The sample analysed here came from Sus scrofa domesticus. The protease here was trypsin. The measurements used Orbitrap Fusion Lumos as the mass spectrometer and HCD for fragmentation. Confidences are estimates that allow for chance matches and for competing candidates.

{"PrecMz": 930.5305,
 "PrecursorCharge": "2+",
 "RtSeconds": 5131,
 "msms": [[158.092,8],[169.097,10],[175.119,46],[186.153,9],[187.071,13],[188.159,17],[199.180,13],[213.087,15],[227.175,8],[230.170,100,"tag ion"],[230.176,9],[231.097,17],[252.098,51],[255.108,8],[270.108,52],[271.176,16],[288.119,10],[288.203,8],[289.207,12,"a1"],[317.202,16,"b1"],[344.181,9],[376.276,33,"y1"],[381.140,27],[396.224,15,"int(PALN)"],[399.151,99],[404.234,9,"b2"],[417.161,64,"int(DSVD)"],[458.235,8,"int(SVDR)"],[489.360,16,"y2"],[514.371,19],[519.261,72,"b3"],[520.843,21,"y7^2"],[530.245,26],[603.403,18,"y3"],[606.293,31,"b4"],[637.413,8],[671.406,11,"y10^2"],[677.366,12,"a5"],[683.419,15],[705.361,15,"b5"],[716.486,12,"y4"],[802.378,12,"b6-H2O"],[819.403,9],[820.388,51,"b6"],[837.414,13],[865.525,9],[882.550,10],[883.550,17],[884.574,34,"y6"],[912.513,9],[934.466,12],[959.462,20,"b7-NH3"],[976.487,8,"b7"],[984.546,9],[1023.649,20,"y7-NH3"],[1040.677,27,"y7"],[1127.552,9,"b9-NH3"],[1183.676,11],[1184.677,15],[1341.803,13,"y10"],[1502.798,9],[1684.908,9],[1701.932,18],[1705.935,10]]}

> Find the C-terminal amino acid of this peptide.
The residue is lysine (K).

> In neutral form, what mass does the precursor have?
The m/z less the proton mass (1.00728), all multiplied by 2, is 1859.046 Da.

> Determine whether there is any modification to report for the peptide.
Yes, the following: a TMT 6/10/11-plex tag on the N-terminus and a TMT 6/10/11-plex tag on K13.

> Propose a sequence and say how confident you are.
(+229.16)-SSDSVDRPALNLK(+229.16)
Match probability: 99%